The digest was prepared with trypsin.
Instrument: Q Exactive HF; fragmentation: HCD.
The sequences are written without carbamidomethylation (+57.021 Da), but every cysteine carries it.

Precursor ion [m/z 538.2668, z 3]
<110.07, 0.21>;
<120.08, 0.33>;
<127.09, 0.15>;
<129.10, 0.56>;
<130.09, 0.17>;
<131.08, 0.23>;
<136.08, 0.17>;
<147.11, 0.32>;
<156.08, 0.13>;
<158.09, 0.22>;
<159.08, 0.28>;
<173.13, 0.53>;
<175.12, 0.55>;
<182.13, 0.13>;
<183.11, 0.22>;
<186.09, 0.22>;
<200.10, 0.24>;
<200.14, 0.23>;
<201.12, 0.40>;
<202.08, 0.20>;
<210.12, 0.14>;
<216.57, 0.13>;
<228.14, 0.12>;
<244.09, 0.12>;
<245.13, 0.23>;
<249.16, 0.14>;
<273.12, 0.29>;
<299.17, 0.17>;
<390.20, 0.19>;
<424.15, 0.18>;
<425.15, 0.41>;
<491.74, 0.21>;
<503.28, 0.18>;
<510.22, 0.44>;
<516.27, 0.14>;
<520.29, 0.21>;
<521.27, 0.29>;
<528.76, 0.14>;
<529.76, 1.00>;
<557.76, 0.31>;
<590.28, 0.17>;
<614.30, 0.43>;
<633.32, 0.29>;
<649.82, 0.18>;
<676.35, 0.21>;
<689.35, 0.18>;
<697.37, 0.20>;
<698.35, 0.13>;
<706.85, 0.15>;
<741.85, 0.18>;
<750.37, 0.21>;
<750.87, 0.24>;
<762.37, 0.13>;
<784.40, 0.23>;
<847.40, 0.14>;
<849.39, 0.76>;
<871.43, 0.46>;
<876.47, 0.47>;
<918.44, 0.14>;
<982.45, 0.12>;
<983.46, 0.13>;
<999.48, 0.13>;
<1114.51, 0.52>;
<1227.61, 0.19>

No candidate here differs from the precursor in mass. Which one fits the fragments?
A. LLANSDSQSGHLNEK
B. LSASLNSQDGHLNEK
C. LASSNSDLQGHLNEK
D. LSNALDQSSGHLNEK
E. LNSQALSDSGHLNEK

Option: D; peptide: LSNALDQSSGHLNEK. Looking at matched b and y ions, we get 10 for A, 7 for B, 5 for C, 15 for D and 8 for E.

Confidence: very high
Identified fragments: 147.11 y1; 390.20 y3; 503.28 y4; 697.37 y6; 784.40 y7; 871.43 y8; 999.48 y9; 1114.51 y10; 557.76 y10²⁺; 1227.61 y11; 649.82 y12²⁺; 706.85 y13²⁺; 750.37 y14²⁺; 201.12 b2; 614.30 b6; 129.10 y1-H2O; 130.09 y1-NH3; 982.45 y9-NH3; 491.74 y9-NH3²⁺; 741.85 y14-NH3²⁺; 183.11 b2-H2O; 173.13 a2; 273.12 internal SNA; 299.17 internal NAL; 110.07 imm. H; 750.87 y14²⁺+i; 983.46 y9-NH3+i